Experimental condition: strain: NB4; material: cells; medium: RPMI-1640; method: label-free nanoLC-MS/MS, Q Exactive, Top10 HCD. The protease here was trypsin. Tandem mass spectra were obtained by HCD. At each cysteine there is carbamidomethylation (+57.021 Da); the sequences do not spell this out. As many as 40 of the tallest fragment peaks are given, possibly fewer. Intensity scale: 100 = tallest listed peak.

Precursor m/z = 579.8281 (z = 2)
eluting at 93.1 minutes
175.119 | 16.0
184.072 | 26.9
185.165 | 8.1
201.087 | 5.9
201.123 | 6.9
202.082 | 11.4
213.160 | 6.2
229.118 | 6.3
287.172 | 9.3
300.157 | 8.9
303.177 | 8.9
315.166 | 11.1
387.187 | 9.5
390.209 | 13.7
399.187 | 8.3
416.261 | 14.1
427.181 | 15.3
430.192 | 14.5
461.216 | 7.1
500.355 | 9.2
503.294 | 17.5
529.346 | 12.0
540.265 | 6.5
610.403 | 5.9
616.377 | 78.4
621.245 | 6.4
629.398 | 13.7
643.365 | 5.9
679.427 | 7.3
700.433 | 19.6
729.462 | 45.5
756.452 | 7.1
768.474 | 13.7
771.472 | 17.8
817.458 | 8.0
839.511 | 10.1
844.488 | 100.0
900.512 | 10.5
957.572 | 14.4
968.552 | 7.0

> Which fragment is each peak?
y1	175.119
y2	303.177
y3	416.261
y4	529.346
y5	616.377
y6	729.462
y7	844.488
y8	957.572
b2	202.082
b3	315.166
b4	430.192
b2-H2O	184.072
a3	287.172
int(IS)	201.123
int(ID)	229.118
int(AID)	300.157

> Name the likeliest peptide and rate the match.
[Carbamyl]-SAIDISILQR
Confidence: almost certain

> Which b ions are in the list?
b2, b3 and b4.

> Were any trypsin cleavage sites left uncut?
The peptide contains none.

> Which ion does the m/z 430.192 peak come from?
The peak at m/z 430.192 is assigned to b4, which represents the first 4 residues (SAID), charge 1+.

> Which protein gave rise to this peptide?
Engulfment and cell motility protein 1 (ELMO1, Q92556), residues 191 to 200.